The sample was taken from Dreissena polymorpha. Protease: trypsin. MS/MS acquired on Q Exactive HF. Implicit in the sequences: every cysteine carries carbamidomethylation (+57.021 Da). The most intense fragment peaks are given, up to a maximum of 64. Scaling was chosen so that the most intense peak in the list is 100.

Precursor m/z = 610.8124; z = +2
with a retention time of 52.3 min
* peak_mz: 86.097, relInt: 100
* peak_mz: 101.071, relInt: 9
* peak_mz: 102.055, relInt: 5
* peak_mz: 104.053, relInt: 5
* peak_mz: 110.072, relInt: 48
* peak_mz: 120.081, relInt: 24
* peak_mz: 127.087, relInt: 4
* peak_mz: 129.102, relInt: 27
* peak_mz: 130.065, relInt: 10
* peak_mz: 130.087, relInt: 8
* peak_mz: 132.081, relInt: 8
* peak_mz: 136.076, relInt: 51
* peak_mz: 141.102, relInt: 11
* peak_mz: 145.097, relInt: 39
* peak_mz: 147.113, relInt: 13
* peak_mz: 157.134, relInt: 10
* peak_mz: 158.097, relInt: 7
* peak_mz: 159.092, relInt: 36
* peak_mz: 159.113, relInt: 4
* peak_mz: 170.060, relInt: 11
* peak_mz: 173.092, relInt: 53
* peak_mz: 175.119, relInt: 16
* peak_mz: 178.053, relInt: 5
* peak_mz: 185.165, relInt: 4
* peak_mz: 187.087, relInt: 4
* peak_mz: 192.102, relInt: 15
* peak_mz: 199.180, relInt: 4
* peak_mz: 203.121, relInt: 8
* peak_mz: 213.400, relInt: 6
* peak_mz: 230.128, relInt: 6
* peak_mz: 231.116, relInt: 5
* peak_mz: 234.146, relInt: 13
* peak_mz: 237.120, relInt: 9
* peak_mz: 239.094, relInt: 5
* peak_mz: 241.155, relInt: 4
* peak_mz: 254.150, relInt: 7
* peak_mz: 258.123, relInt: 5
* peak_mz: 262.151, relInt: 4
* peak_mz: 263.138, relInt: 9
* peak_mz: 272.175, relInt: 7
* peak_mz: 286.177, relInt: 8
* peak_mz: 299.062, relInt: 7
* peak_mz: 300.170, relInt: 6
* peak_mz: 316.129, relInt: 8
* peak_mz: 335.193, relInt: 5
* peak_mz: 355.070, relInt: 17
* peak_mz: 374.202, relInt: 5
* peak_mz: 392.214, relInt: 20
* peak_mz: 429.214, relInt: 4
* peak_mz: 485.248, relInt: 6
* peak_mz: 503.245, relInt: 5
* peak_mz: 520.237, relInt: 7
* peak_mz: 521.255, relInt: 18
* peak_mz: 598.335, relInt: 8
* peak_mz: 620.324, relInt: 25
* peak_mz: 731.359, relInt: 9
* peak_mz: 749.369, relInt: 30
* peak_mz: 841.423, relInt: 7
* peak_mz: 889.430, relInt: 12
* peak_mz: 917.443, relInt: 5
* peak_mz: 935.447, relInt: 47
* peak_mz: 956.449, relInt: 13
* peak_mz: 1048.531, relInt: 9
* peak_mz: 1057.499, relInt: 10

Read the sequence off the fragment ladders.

Precursor m/z = 610.8124, charge = 2+, neutral mass = 1219.610 Da.

y series | from C-terminus | start H2O + H+ (19.018):
y1 147.113: +128.095 = K
y2 234.146: +87.033 = S
y3 335.193: +101.047 = T
y4 392.214: +57.021 = G
y5 521.255: +129.041 = E
y6 620.324: +99.069 = V
y7 749.369: +129.045 = E
y8 935.447: +186.078 = W
y9 1048.531: +113.084 = L/I
Last y -> MH+ (whole peptide): 172.09 = a gap that may be A + T (this step gives no order)

b-ion series, N-terminus onward, starting at 1.007 (a proton):
b2 173.092: +172.085 = a gap that may be A + T (this step gives no order)
b3 286.177: +113.085 = L/I

That gives [172.085]LWEVEGTSK; these steps do not settle the rest. Any L could be I.

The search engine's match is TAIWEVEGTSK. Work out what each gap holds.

- TA: calculated 172.085, observed 172.085
Whole peptide: calculated 1219.608 Da, measured 1219.610.

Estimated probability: 0.99
Identified fragments:
m/z 86.097: immonium L/I
m/z 173.092: b2
m/z 935.447: y8
m/z 145.097: a2
m/z 159.092: immonium W
m/z 749.369: y7
m/z 129.102: y1-H2O
m/z 620.324: y6
m/z 392.214: y4
m/z 521.255: y5
m/z 234.146: y2
m/z 147.113: y1
m/z 1048.531: y9
m/z 731.359: y7-H2O
m/z 286.177: b3
m/z 316.129: int. WE
m/z 130.087: y1-NH3
m/z 272.175: int. IW-CO
m/z 300.170: int. IW
m/z 503.245: y5-H2O
m/z 917.443: y8-H2O
m/z 374.202: y4-H2O
m/z 102.055: immonium E
m/z 335.193: y3
m/z 429.214: int. IWE